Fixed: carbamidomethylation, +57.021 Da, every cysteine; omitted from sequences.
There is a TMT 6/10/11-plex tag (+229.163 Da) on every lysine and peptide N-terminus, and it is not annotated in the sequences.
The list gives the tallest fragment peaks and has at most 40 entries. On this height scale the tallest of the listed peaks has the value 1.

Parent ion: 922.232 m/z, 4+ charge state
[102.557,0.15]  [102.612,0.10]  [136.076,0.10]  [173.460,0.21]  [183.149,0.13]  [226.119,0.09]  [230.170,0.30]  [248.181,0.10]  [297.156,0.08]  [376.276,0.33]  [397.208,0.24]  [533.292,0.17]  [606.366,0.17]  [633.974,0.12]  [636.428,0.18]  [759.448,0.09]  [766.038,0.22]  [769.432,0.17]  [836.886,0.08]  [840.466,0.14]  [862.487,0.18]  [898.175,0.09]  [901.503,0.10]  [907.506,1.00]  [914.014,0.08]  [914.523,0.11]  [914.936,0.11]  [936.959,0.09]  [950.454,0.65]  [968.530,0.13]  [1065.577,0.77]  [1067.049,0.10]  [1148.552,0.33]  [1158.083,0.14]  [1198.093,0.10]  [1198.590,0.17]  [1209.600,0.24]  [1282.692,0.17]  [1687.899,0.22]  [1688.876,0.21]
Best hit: DCFIIYQGHHGDVGAPIADVILPGAAYTEK - 0.90
Share of listed intensity explained: 55% | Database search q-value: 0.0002 | Organism: Homo sapiens | Measured neutral mass: 3684.899 Da | Residues whose order the peaks leave open: D1-D12, V13-G14, P16-D19, G24-A25, T28-E29
Fragment annotation: y8 = 1065.577, b15(2+) = 950.454, b19(2+) = 1148.552, y1 = 376.276, tag ion = 230.170, PIAD internal = 397.208, b19(3+) = 766.038, b20(2+)+i = 1198.590, y3 = 606.366, y8(2+) = 533.292, y4 = 769.432, y5 = 840.466, y7 = 968.530, b15(3+) = 633.974, b14(2+) = 914.936, imm(Y) = 136.076, b20(2+) = 1198.093, GAP internal = 226.119, b12(2+) = 836.886, PGAA internal = 297.156

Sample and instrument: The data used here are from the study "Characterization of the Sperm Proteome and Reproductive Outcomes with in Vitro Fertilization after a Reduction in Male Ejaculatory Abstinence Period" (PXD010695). Species: Homo sapiens. Sample conditions: material: sperm from semen; clinical group: normal. For digestion, trypsin was used. Acquired on Orbitrap Fusion with HCD.